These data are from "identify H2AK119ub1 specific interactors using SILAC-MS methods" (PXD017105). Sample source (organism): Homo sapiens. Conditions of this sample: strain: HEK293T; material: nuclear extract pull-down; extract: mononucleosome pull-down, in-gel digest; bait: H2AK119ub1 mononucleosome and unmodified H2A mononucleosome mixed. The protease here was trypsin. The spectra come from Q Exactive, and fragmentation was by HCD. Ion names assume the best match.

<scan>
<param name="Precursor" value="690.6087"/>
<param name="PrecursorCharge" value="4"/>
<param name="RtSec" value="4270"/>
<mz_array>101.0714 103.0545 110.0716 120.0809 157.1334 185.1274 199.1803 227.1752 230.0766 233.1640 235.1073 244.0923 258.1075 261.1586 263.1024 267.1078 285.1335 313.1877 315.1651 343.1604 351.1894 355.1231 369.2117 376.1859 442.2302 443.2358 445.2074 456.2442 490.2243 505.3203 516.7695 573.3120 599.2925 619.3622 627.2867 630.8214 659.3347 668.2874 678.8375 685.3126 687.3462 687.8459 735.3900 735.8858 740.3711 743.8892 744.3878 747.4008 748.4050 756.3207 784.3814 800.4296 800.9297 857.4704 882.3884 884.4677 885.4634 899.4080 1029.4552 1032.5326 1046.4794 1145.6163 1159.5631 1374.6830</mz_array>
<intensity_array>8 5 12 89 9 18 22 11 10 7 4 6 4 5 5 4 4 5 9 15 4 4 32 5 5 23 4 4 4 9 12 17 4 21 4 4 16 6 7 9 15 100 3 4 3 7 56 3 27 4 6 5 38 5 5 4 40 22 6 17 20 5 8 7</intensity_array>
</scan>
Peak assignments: 101.0714 imm. Q, 110.0716 imm. H, 120.0809 imm. F, 157.1334 a2, 185.1274 b2, 199.1803 internal IL-CO, 227.1752 internal IL, 230.0766 internal GGD, 233.1640 internal FI-CO, 235.1073 internal DF-CO, 244.0923 internal EN, 258.1075 internal QE, 261.1586 internal FI, 263.1024 internal DF, 267.1078 internal HE, 285.1335 internal FH, 313.1877 b3, 343.1604 internal NEV, 369.2117 y3, 376.1859 internal DFI, 442.2302 b4, 443.2358 y7^2, 505.3203 y4, 516.7695 y8^2, 573.3120 y9^2, 619.3622 y5, 630.8214 y10^2, 659.3347 y11^2, 668.2874 b6-NH3, 678.8375 y12-H2O^2, 685.3126 b6, 687.8459 y12^2, 735.3900 y19^3, 744.3878 y13^2, 748.4050 y6, 784.3814 b7, 800.9297 y14^2, 857.4704 y15^2, 882.3884 b8-NH3, 885.4634 y7, 899.4080 b8, 1029.4552 b9-NH3, 1032.5326 y8, 1046.4794 b9, 1145.6163 y9, 1159.5631 b10, 1374.6830 y12
Likeliest peptide: LAQENEVDFILLGGDLFHENK(+8)PSR(+10)
Confidence: 0.99
Competing matches: nothing close
Modified residues: a heavy SILAC label on K21 and a heavy SILAC label on R24
Elemental formula: C110[13C]12H189N27[15N]6O39
Protein's organism: Homo sapiens
Observed mass: 2758.406 Da
Order taken from the database: L1-A2, P22-R24